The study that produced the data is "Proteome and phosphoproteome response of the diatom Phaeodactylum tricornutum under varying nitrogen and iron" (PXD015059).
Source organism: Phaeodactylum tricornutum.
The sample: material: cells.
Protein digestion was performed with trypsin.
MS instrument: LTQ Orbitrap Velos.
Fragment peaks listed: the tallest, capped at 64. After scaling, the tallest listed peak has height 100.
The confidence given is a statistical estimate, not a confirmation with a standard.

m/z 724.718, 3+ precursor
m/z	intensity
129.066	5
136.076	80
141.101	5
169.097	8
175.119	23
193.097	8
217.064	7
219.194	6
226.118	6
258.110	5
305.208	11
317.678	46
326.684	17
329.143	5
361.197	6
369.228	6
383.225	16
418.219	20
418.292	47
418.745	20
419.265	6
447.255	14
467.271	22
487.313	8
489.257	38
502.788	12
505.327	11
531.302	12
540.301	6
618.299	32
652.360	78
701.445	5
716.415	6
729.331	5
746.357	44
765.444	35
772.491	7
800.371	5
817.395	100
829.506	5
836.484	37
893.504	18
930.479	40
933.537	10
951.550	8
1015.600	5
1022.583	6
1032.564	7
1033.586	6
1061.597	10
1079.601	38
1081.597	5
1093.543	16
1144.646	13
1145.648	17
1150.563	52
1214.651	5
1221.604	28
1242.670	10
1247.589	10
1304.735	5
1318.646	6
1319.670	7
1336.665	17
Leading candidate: [iTRAQ8plex]-ISM[Dioxidation]LAVAGYLAQEAGWR
Conf.: 85%
Other possibilities: something unlisted (15%)
Mods: an iTRAQ 8-plex tag on the N-terminus and dioxidation on M3
Chemical formula: C90[13C]7H154N25[15N]O28S
Share of listed intensity explained: 56%
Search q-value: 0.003
From protein: Fucoxanthin-chlorophyll a-c binding protein B, chloroplastic (FCPB, Q08585)
Location: 73-89
Species: Phaeodactylum tricornutum
Residues whose order the peaks leave open: M3-V6
Explained peaks:
  175.119 y1
  361.197 y2
  418.219 y3
  489.257 y4
  618.299 y5
  746.357 y6
  817.395 y7
  930.479 y8
  1093.543 y9
  1150.563 y10
  1221.604 y11
  418.292 b1
  505.327 b2
  951.550 b6
  1022.583 b7
  1079.601 b8
  1242.670 b9
  729.331 y6-NH3
  800.371 y7-NH3
  487.313 b2-H2O
  933.537 b6-H2O
  1061.597 b8-H2O
  129.066 int AG
  258.110 int QE
  329.143 int AQE
  136.076 Y immonium